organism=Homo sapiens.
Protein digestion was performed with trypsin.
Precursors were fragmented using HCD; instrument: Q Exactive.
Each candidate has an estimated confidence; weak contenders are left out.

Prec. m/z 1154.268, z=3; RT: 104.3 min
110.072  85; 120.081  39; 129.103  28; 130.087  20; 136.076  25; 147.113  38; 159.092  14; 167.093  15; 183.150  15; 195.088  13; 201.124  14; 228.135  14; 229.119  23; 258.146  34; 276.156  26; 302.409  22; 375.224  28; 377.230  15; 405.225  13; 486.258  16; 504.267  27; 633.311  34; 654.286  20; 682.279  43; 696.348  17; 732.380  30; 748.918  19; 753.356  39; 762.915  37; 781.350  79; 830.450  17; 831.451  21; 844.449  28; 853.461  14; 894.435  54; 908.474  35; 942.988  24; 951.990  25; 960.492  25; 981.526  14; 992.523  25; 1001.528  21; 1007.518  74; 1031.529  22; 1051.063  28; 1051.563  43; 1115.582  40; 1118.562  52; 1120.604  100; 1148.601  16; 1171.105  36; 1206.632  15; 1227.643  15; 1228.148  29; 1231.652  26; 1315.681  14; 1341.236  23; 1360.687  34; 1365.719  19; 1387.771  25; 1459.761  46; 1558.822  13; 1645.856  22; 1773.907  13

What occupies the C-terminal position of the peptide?
K (lysine).

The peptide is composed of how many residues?
32 amino acid residues.

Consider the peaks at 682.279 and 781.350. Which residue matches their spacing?
It works out to 99.071, which fits valine (V) (residue mass 99.068).

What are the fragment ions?
1120.604 b11
110.072 imm(H)
781.350 b8
1007.518 b10
894.435 b9
1118.562 y10
1459.761 y13
682.279 b7
1051.563 b20²⁺ 13C
1115.582 b21²⁺
753.356 a8
147.113 y1
762.915 b15²⁺
1171.105 y21²⁺
908.474 b17²⁺
258.146 y2-H2O
1360.687 y12
633.311 y5
732.380 y6
1228.148 y22²⁺ 13C
844.449 b16²⁺
375.224 y3
129.103 y1-H2O
1051.063 b20²⁺
504.267 y4
276.156 y2
1231.652 y11
992.523 b19-H2O²⁺
951.990 b18²⁺
1387.771 b14
960.492 y8
136.076 imm(Y)
942.988 b18-H2O²⁺
229.119 internal-VE
1645.856 y15
1031.529 y9
1001.528 b19²⁺
831.451 y7
130.087 y1-NH3
654.286 a7
696.348 internal-PIGHYQ
486.258 y4-H2O
1148.601 precursor-NH3³⁺
167.093 internal-GH-CO
1227.643 y22²⁺
1206.632 b23-H2O²⁺
201.124 internal-LS
1315.681 b25²⁺
228.135 b3
1773.907 y16
405.225 internal-PIGH
195.088 internal-GH
1558.822 y14

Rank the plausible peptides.
GGLSDDHVLILPIGHYQSVVELSAEVVEEVEK, 0.99

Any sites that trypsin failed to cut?
No missed sites.

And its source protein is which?
CWF19-like protein 1 (CWF19L1, Q69YN2), residues 356 to 387.

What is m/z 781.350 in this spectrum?
Peak m/z 781.350 -> b8: the first 8 residues (GGLSDDHV), charge 1+.

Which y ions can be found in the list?
y1, y2, y3, y4, y5, y6, y7, y8, y9, y10, y11, y12, y13, y14, y15, y16, y21 and y22.